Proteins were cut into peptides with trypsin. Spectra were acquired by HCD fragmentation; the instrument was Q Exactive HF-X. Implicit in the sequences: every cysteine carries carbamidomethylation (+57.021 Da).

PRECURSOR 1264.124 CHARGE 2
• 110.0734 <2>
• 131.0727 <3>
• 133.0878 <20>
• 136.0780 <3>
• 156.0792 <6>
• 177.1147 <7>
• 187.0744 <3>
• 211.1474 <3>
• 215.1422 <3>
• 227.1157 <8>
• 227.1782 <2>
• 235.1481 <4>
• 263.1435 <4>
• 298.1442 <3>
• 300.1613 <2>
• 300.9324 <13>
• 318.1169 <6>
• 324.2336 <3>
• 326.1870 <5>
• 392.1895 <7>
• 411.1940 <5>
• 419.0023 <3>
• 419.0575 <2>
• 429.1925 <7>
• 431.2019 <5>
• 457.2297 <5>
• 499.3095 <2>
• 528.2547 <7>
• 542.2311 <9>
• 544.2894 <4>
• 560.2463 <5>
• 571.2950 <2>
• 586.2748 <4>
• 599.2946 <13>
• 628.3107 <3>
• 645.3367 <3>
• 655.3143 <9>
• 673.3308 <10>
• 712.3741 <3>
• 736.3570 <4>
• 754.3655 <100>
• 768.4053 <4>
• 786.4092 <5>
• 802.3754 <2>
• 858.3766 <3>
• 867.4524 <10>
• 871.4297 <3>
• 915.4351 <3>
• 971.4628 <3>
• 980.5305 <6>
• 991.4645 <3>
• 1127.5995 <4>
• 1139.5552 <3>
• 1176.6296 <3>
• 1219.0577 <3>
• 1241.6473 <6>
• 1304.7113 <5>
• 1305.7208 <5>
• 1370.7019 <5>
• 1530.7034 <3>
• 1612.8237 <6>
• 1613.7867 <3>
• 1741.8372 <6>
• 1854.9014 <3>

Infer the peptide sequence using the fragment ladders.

With m/z 1264.124 and charge 2+, the precursor has a neutral mass of 2526.233 Da.

y series | from C-terminus | start H2O + H+ (19.018):
y1 156.0792: +137.0614 = H
y2 227.1157: +71.0365 = A
y3 326.1870: +99.0713 = V
y4 457.2297: +131.0427 = M
y5 586.2748: +129.0451 = E
y7 754.3655: +168.0907 = a gap that may be A + P (this step gives no order)
y8 867.4524: +113.0869 = L/I
y9 980.5305: +113.0781 = L/I
y10 1127.5995: +147.0690 = F
y11 1241.6473: +114.0478 = N
y12 1370.7019: +129.0546 = E
y(n) 1741.8372: +371.1353 = a gap of unknown composition
y(n) 1854.9014: +113.0642 = L/I
Last y ion to whole peptide (MH+): 672.34 = a gap of unknown composition

The b series goes from the N-terminus, and its starting value is a proton (1.007):
b(n) 300.1613: +299.1540 = a gap that may be L/I + W (this step gives no order)
b(n) 429.1925: +129.0312 = E
b(n) 560.2463: +131.0538 = M
b(n) 673.3308: +113.0845 = L/I
b(n) 786.4092: +113.0784 = L/I

From these steps alone: [gap 299.1540]EMLL[gap 371.1353]ENFLL[gap 168.0907]EMVAH. Any L could be I.

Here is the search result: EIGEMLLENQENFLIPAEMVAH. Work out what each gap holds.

The gap of 299.1540 is EIG, calculated 299.148.
The gap of 371.1353 is ENQ, calculated 371.144.
The gap of 168.0907 is PA, calculated 168.090.
Total: 2526.213 Da calculated, 2526.233 Da from the precursor.

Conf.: 0.99
Interpreted peaks: H immonium (110.07); y1 (156.08); int(GE) (187.07); int(IP) (211.15); a2 (215.14); y2 (227.12); int(LL) (227.18); int(PAE) (298.14); b3 (300.16); int(GEM) (318.12); int(LIP) (324.23); y3 (326.19); b4-H2O (411.19); b4 (429.19); int(IGEM) (431.20); y4 (457.23); int(PAEMV) (528.25); b5-H2O (542.23); b5 (560.25); y5 (586.27); int(PAEMVA) (599.29); a6 (645.34); b6-H2O (655.31); b6 (673.33); y7-H2O (736.36); y7 (754.37); b7-H2O (768.41); b7 (786.41); y8 (867.45); y15^2 (871.43); y9 (980.53); y10 (1127.60); b10-H2O (1139.56); y11 (1241.65); y12 (1370.70); b13-NH3 (1530.70); y14 (1612.82); y15 (1741.84); y16 (1854.90)